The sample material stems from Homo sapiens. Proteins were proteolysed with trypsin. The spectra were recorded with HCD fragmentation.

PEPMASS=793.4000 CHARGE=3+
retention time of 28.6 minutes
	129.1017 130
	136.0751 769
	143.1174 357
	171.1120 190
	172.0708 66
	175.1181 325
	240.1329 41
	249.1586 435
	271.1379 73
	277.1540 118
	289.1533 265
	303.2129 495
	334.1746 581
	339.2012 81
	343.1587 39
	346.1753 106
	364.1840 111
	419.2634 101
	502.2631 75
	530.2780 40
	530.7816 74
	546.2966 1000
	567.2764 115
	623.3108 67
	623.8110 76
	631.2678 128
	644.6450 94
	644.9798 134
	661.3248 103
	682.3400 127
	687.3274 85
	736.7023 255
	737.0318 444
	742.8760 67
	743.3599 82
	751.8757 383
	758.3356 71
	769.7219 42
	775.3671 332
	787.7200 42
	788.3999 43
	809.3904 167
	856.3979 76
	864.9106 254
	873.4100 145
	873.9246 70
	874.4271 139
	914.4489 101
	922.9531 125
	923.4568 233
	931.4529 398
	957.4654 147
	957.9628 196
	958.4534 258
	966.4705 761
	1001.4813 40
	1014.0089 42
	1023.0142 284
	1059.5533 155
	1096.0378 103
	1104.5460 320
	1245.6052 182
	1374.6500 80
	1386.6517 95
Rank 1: AVYISVQDKEGEKGVNN[+0.9840]GGEKR (prob. 99%)
Modifications: deamidation on N17
Calculated mass: 2377.1874 Da
Share of listed intensity explained: 83%
Bond coverage: 18 of 21
Protein: Protein PBDC1 (PBDC1, Q9BVG4)
Protein positions: 157-178
Observed mass: 2377.178 Da
Residues the ladder does not order: G11-E12, G18-E20
Labelled peaks: 136.0751 (imm Y), 143.1174 (a2), 171.1120 (b2), 175.1181 (y1), 249.1586 (YI-CO internal), 271.1379 (GVN internal), 277.1540 (YI internal), 303.2129 (y2), 334.1746 (b3), 343.1587 (VQD internal), 346.1753 (YIS-H2O internal), 364.1840 (YIS internal), 530.2780 (y10 2+), 546.2966 (y5), 623.3108 (y12 2+), 623.8110 (y12 2+ isotope), 661.3248 (y6), 682.3400 (y19 3+), 736.7023 (y20 3+), 737.0318 (y20 3+ isotope), 742.8760 (y14-H2O 2+), 743.3599 (y14-NH3 2+), 751.8757 (y14 2+), 758.3356 (y7-NH3), 769.7219 (y21 3+), 775.3671 (y7), 787.7200 (precursor-NH3 3+), 809.3904 (y15 2+), 864.9106 (y16-NH3 2+), 873.4100 (y16 2+), 874.4271 (y8), 922.9531 (y17 2+), 923.4568 (y17 2+ isotope), 931.4529 (y9), 957.4654 (y18-H2O 2+), 957.9628 (y18-NH3 2+), 966.4705 (y18 2+), 1014.0089 (y19-H2O 2+), 1023.0142 (y19 2+), 1059.5533 (y10), 1096.0378 (y20-NH3 2+), 1104.5460 (y20 2+), 1245.6052 (y12), 1374.6500 (y13)